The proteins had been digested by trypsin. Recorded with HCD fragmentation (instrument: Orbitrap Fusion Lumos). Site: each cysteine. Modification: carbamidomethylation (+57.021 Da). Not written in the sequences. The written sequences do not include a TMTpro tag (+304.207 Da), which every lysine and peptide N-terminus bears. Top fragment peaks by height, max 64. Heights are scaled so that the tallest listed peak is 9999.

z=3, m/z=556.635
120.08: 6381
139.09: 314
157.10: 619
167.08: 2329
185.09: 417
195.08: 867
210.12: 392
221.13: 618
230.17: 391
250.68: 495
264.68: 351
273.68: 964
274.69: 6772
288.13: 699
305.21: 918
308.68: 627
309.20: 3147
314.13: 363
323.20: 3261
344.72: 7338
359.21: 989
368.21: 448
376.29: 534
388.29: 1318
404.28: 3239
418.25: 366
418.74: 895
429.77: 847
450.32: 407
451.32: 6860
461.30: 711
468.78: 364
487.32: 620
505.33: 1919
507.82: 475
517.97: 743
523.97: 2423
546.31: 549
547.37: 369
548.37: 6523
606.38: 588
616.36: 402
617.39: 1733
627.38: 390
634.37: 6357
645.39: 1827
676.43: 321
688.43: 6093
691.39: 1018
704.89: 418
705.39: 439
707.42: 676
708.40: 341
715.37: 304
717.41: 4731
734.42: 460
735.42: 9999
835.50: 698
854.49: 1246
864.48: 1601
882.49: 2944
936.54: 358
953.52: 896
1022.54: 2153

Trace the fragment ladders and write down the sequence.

Precursor m/z = 556.635, charge = 3+, neutral mass = 1666.883 Da.

y series from the C-terminal end, starting value H2O + H+ (19.018):
y1 451.32: +432.30 = K(+304.21)
y2 548.37: +97.05 = P
y3 715.37: +167.00 = S(+79.97)
Difference between MH+ and the last y ion: 952.52 = an unread stretch

b-ion series, N-terminus onward, starting at 1.007 (a proton):
b1 404.28: +403.27 = V with the terminal +304.21
b2 505.33: +101.05 = T
b3 634.37: +129.04 = E
b4 735.42: +101.05 = T
b5 882.49: +147.07 = F
b6 953.52: +71.03 = A
The gap from the last b ion to the whole peptide (MH+, less water) is 696.36, which corresponds to an unread stretch

We match the spectrum to VTETFAS[+79.9663]PK, calculated mass 1666.883 Da.

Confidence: 99%
Marked peaks: {"y1": 451.32, "y2": 548.37, "y2++": 274.69, "y3": 715.37, "b1": 404.28, "b2": 505.33, "b3": 634.37, "b4": 735.42, "b5": 882.49, "b6": 953.52, "y3-H3PO4": 617.39, "y3-H3PO4++": 309.20, "y4-H3PO4": 688.43, "y4-H3PO4++": 344.72, "y5-H3PO4": 835.50, "y5-H3PO4++": 418.25, "y6-H3PO4": 936.54, "y6-H3PO4++": 468.78, "b2-H2O": 487.32, "b3-H2O": 616.36, "b4-H2O": 717.41, "b5-H2O": 864.48, "b7-H3PO4": 1022.54, "a1": 376.29, "a3": 606.38, "a4": 707.42, "a5": 854.49, "precursor-H3PO4+++": 523.97, "imm F": 120.08, "cleaved tag": 305.21}